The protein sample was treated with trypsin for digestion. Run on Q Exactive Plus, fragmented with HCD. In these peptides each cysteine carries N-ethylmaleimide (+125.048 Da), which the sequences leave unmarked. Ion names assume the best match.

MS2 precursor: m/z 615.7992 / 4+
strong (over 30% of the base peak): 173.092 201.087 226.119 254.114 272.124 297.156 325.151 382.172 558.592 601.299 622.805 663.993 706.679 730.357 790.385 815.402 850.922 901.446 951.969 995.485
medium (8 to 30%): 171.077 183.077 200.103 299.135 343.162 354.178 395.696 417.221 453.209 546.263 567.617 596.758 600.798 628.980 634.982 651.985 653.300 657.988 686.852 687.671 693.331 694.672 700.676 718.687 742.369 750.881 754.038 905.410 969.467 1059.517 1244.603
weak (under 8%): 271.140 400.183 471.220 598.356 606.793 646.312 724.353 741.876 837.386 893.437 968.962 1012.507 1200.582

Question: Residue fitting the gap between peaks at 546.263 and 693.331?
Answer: A residue mass of 147.068, that of phenylalanine (F), matches the observed gap of 147.068.

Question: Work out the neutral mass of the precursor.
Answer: In daltons, 2459.168, from (m/z − 1.00728) × 4.

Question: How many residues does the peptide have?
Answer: Number of residues: 24.

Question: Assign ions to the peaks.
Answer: 417.221 [y4]; 546.263 [y5 +E]; 693.331 [y6 +F]; 790.385 [y7 +P]; 395.696 [y7(2+)]; 905.410 [y8 +D]; 453.209 [y8(2+)]; 1244.603 [y11 +PNK]; 622.805 [y11(2+)]; 686.852 [y12(2+) +K]; 750.881 [y13(2+) +Q]; 815.402 [y14(2+) +E]; 850.922 [y15(2+) +A]; 567.617 [y15(3+)]; 901.446 [y16(2+) +T]; 601.299 [y16(3+)]; 951.969 [y17(2+) +T]; 634.982 [y17(3+)]; 995.485 [y18(2+) +S]; 663.993 [y18(3+)]; 687.671 [y19(3+) +A]; 1059.517 [y20(2+) +G]; 706.679 [y20(3+)]; 730.357 [y21(3+) +A]; 754.038 [y22(3+) +A]; 201.087 [b2 +EA]; 272.124 [b3 +A]; 343.162 [b4 +A]; 400.183 [b5 +G]; 471.220 [b6 +A]; 741.876 [y13-18(2+)]; 742.369 [y13-17(2+)]; 183.077 [b2-18]; 254.114 [b3-18]; 325.151 [b4-18]; 382.172 [b5-18]; 173.092 [a2]; 200.103 [int. AAG]; 271.140 [int. AAAG]

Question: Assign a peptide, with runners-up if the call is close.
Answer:
  EAAAGASTTAEQKPNKDPFEGQGR (confidence 99%)

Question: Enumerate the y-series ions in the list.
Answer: y4, y5, y6, y7, y8, y11, y12, y13, y14, y15, y16, y17, y18, y19, y20, y21 and y22.

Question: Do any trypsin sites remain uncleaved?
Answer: Yes: after K16 (1 in all).

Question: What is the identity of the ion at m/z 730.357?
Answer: At m/z 730.357: y21(3+), corresponding to the last 21 residues (AGASTTAEQKPNKDPFEGQGR), charge 3+.

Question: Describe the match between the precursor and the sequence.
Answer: That is an error of 0.0 ppm, since the calculated m/z is 615.7992.